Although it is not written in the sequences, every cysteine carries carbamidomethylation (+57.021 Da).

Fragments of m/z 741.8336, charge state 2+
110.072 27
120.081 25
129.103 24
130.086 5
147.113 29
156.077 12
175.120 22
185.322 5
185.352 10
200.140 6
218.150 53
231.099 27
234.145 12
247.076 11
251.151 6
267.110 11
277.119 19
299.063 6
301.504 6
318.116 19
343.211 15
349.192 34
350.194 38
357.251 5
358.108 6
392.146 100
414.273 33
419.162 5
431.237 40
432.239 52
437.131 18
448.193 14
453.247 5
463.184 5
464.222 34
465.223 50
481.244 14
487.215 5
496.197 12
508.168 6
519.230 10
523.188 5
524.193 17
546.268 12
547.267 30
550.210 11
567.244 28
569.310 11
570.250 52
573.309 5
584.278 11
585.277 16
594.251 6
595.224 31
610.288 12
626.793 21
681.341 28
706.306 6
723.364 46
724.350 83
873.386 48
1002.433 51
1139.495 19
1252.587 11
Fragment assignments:
* 570.25 = y10(2+)
* 1002.43 = y9
* 873.39 = y8
* 110.07 = imm(H)
* 231.10 = b2
* 175.12 = y1
* 626.79 = y11(2+)
* 1139.50 = y10
* 343.21 = y3
* 481.24 = b4
* 610.29 = b5
* 1252.59 = y11
* 569.31 = y5
* 453.25 = a4
Rank 1: TEIHEGSCPEPAR - near certain, 99%
PTMs: only the fixed ones | Calculated mass: 1481.6569 Da | Precursor error: -2.9 ppm | Share of listed intensity explained: 24% | Bonds covered: 7 of 12 | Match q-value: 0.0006 | Protein match: Protein-lysine N-methyltransferase SMYD4 (SMYD4, Q5F3V0) | Location: 194-206 | Species: Gallus gallus | Neutral mass: 1481.653 Da | Order taken from the database: T1-E2, G6-C8, P9-E10, P11-A12

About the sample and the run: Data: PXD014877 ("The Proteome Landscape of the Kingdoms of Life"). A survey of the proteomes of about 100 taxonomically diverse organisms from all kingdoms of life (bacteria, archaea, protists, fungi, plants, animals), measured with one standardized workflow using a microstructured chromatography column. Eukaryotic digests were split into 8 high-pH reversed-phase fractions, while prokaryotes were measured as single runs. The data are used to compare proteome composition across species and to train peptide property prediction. Digestion enzyme: trypsin. Fragmentation: HCD; instrument: Q Exactive.